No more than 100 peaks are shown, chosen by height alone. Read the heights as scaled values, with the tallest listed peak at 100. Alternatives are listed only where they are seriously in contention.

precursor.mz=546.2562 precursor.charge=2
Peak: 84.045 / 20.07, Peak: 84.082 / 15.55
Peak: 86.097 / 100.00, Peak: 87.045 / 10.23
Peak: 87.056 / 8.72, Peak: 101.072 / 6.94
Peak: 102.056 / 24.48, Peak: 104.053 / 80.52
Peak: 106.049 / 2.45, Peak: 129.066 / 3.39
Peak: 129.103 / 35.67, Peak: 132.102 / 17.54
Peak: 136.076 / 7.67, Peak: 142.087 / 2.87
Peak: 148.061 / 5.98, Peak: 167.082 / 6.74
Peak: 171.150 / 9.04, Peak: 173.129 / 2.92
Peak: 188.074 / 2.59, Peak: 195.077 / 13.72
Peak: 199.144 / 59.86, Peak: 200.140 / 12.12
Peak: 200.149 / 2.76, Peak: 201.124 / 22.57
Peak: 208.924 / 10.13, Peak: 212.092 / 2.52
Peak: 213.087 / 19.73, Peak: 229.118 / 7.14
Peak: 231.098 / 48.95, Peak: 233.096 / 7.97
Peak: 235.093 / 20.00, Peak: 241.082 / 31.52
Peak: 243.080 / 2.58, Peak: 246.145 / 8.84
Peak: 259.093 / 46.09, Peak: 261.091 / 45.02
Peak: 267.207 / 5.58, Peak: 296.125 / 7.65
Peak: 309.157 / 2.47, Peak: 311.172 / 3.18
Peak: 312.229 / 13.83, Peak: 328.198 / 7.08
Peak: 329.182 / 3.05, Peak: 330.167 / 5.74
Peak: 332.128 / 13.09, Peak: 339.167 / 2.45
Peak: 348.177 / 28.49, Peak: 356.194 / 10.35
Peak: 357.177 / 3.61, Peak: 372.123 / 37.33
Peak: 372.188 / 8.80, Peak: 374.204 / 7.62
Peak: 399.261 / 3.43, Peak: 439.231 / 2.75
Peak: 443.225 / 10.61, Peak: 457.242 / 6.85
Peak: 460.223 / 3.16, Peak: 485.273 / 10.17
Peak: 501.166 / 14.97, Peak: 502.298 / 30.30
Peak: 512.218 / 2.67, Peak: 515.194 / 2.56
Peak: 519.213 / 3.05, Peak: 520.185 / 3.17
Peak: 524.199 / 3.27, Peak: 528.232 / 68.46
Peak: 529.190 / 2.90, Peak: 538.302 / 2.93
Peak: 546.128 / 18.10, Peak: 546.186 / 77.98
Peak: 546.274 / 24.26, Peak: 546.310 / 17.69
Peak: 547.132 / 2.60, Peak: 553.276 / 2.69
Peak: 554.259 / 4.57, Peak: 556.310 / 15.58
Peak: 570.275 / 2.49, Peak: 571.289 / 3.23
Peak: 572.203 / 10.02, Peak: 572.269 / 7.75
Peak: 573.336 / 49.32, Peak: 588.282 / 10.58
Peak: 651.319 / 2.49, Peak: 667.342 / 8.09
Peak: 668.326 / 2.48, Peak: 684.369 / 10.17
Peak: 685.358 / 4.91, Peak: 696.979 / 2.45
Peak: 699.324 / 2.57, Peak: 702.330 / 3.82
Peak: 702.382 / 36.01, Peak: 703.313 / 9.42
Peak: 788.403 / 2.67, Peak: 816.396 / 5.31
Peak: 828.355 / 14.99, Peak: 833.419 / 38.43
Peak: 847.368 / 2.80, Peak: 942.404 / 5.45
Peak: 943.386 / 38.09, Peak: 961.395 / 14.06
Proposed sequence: EEMEAKQNL
ID confidence: 99%
Formula: C44H74N12O18S
Precursor mass error: +1.3 ppm
Intensity explained: 57%
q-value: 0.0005
Protein match: Myosin-11 (MYH11, P35749)
Location: 1354-1362
Species: Homo sapiens
Neutral mass: 1090.498 Da
Stretches of unproven order: none
Fragment ions:
84.05 → imm. E-H2O
84.08 → imm. K-NH3
86.10 → imm. L/I
87.06 → imm. N
101.07 → imm. Q
102.06 → a1
104.05 → imm. M
132.10 → y1
200.14 → AK internal
229.12 → y2-NH3
231.10 → a2
233.10 → EM-CO internal
241.08 → b2-H2O
243.08 → EM-H2O internal
246.15 → y2
259.09 → b2
261.09 → EM internal
311.17 → EAK-H2O internal
328.20 → AKQ internal
329.18 → EAK internal
332.13 → MEA internal
356.19 → y3-H2O
357.18 → y3-NH3
372.12 → b3-H2O
374.20 → y3
457.24 → EAKQ internal
460.22 → MEAK internal
485.27 → y4-NH3
501.17 → b4-H2O
502.30 → y4
556.31 → y5-NH3
572.20 → b5-H2O
573.34 → y5
684.37 → y6-H2O
685.36 → y6-NH3
702.38 → y6
816.40 → y7-NH3
828.36 → b7-H2O
833.42 → y7
942.40 → b8-H2O
943.39 → b8-NH3

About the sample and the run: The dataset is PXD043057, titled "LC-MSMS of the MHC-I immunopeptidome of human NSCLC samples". The sample analysed here came from Homo sapiens. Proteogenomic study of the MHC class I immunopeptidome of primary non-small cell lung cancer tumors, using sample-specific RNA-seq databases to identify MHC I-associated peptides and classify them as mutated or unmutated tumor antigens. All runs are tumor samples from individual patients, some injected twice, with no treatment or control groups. Which protease was used? None; the peptides were measured undigested. Spectra were acquired on orbitrap.